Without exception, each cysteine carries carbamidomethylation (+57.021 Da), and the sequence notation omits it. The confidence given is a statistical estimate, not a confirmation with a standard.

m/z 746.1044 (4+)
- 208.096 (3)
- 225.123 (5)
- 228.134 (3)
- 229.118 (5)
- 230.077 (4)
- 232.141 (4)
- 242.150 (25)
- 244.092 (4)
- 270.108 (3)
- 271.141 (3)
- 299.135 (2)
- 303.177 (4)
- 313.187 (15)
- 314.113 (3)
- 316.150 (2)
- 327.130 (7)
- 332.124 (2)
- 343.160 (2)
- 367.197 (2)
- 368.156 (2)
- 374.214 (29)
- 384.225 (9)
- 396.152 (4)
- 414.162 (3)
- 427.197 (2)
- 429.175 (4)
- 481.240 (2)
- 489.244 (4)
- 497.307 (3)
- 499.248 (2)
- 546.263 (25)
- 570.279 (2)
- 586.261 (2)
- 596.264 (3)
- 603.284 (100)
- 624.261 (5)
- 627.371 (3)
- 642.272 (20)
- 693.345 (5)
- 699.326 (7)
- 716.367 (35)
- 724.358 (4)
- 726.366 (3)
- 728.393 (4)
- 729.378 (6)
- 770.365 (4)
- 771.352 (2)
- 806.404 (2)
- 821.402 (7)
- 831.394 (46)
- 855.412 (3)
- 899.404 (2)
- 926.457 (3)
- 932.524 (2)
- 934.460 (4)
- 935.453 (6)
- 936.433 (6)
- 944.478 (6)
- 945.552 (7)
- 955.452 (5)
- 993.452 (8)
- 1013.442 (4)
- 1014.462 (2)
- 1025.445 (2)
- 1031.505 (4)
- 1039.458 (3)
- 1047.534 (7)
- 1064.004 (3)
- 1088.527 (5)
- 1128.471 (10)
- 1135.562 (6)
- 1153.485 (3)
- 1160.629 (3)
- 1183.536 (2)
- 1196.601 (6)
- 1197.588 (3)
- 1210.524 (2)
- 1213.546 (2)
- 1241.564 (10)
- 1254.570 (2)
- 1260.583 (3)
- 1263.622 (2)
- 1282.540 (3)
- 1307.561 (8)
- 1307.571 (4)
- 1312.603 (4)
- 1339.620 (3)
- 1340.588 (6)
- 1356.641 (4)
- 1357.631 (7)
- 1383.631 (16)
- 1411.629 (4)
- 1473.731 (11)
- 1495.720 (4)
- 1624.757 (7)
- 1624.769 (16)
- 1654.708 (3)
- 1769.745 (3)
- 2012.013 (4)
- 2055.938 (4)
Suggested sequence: LQAALDNEAGGRPAMEPGN(deam)GSLDLGGDAAGR
Chance of being right: 0.95
Modified residues: deamidation on N19
Chemical formula: C121H197N39O47S
Share of listed intensity explained: 59%
Backbone bonds with an ion: 21 of 30
From protein: Heterogeneous nuclear ribonucleoprotein U (Hnrnpu, Q6IMY8)
Neutral mass: 2980.388 Da
Stretches of unproven order: L1-Q2, D6-E8, G10-R12, P13-M15, G18-N19, G30-R31
Assigned peaks: 225.123: b2-NH3 | 228.134: internal-LGG | 229.118: internal-LD | 230.077: internal-DN | 232.141: y2 | 242.150: b2 | 244.092: internal-NE | 270.108: internal-PGN(deam) | 271.141: internal-QAA | 303.177: y3 | 313.187: b3 | 316.150: internal-SLD | 327.130: internal-PGN(deam)G | 332.124: internal-AME | 343.160: internal-LDN | 367.197: b4-NH3 | 374.214: y4 | 384.225: b4 | 414.162: internal-PGN(deam)GS | 489.244: y5 | 497.307: b5 | 546.263: y6 | 586.261: y7-NH3 | 603.284: y7 | 716.367: y8 | 831.394: y9 | 855.412: b8 | 926.457: b9 | 944.478: y10 | 1031.505: y11 | 1064.004: y23++ | 1088.527: y12 | 1196.601: b12 | 1260.583: y14 | 1339.620: y15-H2O | 1357.631: y15 | 1495.720: b15 | 1624.769: b16 | 2055.938: y22

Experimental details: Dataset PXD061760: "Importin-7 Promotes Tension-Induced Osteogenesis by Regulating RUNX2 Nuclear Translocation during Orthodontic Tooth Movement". Sample from Rattus norvegicus. Experimental condition: material: bone marrow mesenchymal stem cells (lysate); pull-down: anti-IPO7 antibody; extract: immunoprecipitate. The proteins had been digested by trypsin. Measured on Q Exactive. Processing: isotope clusters collapsed and converted to charge 1; other peaks left as measured.